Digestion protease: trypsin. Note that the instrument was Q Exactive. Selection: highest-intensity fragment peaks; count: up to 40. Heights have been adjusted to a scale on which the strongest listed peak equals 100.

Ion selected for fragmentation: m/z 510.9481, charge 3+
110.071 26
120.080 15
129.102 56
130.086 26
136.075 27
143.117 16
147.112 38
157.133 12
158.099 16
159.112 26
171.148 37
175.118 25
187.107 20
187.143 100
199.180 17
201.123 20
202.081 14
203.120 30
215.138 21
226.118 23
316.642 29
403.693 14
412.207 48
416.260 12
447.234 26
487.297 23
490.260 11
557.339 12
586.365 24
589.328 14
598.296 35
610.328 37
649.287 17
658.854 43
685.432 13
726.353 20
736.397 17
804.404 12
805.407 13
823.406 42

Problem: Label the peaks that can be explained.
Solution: 175.12 (y1 +R); 416.26 (y4 +VAA); 487.30 (y5 +A); 586.37 (y6 +V); 685.43 (y7 +V); 610.33 (y12^2); 658.85 (y13^2 +P); 215.14 (b2 +TL); 187.14 (a2); 110.07 (imm H)

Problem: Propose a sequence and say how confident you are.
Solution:
* TLPPGDHQVVAVAAR: highly likely

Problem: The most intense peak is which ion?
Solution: The annotation at m/z 187.143 is a2, which stands for the first 2 residues (TL), charge 1+, minus CO.

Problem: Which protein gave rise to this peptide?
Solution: Trans-1,2-dihydrobenzene-1,2-diol dehydrogenase (LOC115580858, A0A671VNL1), residues 61 to 75.

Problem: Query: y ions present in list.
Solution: y1, y4, y5, y6, y7, y12 and y13.

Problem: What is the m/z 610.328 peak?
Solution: The annotation at m/z 610.328 is y12^2, which stands for the last 12 residues (PGDHQVVAVAAR), charge 2+.